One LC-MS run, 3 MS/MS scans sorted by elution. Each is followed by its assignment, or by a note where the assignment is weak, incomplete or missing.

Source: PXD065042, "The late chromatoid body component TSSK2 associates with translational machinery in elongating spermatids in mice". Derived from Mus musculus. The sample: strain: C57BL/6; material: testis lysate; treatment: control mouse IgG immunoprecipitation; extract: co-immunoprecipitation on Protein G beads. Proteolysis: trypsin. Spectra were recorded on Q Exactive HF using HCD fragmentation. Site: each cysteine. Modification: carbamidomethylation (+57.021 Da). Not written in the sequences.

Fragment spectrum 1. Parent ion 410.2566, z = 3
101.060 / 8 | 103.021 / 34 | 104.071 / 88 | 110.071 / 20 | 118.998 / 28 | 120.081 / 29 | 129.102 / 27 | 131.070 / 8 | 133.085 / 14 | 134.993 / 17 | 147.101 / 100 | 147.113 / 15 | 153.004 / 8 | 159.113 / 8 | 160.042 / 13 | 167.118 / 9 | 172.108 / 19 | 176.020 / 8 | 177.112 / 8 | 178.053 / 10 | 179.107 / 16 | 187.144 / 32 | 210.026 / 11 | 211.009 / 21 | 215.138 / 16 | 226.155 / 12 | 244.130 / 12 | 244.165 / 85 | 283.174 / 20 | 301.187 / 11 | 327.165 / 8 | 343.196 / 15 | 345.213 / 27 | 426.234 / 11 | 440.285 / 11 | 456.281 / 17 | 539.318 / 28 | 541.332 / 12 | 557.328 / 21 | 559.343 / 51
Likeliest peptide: KDVLTITLTPK, 99%
Modifications: none
Calculated mass: 1227.7438 Da
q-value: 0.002
Annotated peaks: y1-H2O at 129.102, y1 at 147.113, y2-H2O at 226.155, b2 at 244.130, y2 at 244.165, b3 at 343.196, y3 at 345.213, y4-H2O at 440.285, b4 at 456.281, b5-H2O at 539.318, y5-H2O at 541.332, b5 at 557.328, y5 at 559.343

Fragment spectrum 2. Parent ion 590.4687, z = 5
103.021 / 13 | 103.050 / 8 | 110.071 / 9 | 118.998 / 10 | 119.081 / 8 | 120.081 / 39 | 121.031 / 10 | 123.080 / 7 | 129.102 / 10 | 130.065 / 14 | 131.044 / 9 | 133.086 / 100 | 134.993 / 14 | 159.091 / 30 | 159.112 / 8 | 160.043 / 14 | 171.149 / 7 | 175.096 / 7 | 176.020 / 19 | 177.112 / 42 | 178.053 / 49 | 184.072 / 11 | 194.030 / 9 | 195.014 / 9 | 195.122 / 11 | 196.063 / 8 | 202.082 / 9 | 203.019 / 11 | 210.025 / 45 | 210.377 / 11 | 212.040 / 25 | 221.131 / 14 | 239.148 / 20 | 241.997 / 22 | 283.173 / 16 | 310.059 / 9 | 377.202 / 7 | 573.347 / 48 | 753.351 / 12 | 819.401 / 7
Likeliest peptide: not identified

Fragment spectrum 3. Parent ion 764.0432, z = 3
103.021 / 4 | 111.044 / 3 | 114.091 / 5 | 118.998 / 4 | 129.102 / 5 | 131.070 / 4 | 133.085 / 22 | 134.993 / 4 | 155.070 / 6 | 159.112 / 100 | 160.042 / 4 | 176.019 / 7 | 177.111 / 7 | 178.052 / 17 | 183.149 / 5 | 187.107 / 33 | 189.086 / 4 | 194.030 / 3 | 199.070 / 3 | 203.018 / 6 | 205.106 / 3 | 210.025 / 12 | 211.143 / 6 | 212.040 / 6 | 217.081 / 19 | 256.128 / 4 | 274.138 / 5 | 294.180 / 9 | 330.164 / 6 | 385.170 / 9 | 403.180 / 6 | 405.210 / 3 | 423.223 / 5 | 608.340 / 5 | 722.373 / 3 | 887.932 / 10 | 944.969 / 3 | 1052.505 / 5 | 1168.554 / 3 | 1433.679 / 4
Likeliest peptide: SVSELPIMHQDW[+31.9898]LNGKEFK, 85%
Modifications: dioxidation on W12
Calculated mass: 2289.1100 Da
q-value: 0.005
Annotated peaks: y1-H2O at 129.102, a2 at 159.112, internal-LP-CO at 183.149, b2 at 187.107, internal-SE-CO at 189.086, internal-SE-H2O at 199.070, internal-LP at 211.143, internal-SE at 217.081, b3-H2O at 256.128, b3 at 274.138, y2 at 294.180, internal-SEL at 330.164, b4-H2O at 385.170, b4 at 403.180, y3-H2O at 405.210, y3 at 423.223, y5 at 608.340, y6 at 722.373, y14²⁺ at 887.932, y17²⁺ at 1052.505, y9 at 1168.554, y11 at 1433.679